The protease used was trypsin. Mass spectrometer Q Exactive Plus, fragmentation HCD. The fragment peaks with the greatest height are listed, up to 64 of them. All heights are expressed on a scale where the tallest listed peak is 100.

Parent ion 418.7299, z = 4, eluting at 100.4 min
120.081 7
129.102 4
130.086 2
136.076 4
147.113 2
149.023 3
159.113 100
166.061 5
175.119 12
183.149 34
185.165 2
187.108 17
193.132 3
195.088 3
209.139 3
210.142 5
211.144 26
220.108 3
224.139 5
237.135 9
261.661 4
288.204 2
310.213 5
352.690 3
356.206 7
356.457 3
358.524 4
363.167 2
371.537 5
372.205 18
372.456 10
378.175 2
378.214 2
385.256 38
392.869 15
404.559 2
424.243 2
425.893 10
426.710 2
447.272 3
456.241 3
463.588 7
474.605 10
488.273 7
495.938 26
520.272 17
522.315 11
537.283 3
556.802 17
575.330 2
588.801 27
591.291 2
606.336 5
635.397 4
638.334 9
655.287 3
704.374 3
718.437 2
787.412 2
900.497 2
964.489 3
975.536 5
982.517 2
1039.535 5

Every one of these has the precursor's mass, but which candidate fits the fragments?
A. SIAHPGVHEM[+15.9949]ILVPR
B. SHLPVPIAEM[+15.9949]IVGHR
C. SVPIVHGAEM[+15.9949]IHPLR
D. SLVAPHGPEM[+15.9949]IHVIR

C fits best.

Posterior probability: 99%
Peak labels: a2 159.113, y1 175.119, int PI-CO 183.149, b2 187.108, y3 2+ 193.132, int HG 195.088, int VH-CO 209.139, int PI 211.144, int VH 237.135, y4 2+ 261.661, y2 288.204, int VPI 310.213, y13 4+ 372.205, y13 4+ 13C 372.456, y3 385.256, y10 3+ 392.869, y7-CH4SO 2+ 424.243, y11 3+ 425.893, int PIVH 447.272, y7 2+ 456.241, y12 3+ 463.588, y9-CH4SO 2+ 488.273, y13 3+ 495.938, y9 2+ 520.272, y4 522.315, y10-CH4SO 2+ 556.802, int PIVHGA 575.330, y10 2+ 588.801, y11-CH4SO 2+ 606.336, y5 635.397, y11 2+ 638.334, y6-CH4SO 718.437, y9-CH4SO 975.536, y8 982.517, y9 1039.535